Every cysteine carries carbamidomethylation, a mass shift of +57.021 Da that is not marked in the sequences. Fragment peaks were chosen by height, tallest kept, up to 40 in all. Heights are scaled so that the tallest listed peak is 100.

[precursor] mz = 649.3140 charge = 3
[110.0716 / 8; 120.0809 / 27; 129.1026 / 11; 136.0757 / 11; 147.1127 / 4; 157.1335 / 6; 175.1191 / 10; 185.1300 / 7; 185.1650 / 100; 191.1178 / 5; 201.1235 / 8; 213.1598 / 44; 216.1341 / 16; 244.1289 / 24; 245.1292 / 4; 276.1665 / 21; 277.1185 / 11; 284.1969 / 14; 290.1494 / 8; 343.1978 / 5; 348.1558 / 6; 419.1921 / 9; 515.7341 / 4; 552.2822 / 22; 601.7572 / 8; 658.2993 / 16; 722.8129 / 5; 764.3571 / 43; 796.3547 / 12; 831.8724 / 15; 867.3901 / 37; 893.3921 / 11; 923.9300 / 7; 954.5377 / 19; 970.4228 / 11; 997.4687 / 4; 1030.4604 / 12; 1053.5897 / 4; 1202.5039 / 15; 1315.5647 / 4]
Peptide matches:
1. VLAAFELGDHEPDFETR (prob. 99%)
PTMs: none
Molecular formula: C87H128N22O29
Precursor error: -0.8 ppm
Matched intensity: 78%
Backbone bonds with an ion: 12 of 16
Identified fragments:
110.07  H immonium
120.08  F immonium
157.13  LA-CO internal
175.12  y1
185.13  LA internal
185.17  a2
213.16  b2
276.17  y2
277.12  FE internal
284.20  b3
290.15  AAF internal
348.16  AFE internal
419.19  AAFE internal
515.73  y8 2+
552.28  y4
601.76  y10 2+
658.30  y11 2+
764.36  y6
796.35  y13 2+
831.87  y14 2+
867.39  y15 2+
893.39  y7
923.93  y16 2+
1030.46  y8
1202.50  y10

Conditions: Source organism: Escherichia coli. Sample details: strain: K-12; material: cell pellet; medium: M9 minimal medium with glucose. The digest was prepared with trypsin. Fragmentation: HCD; instrument: Q Exactive Plus.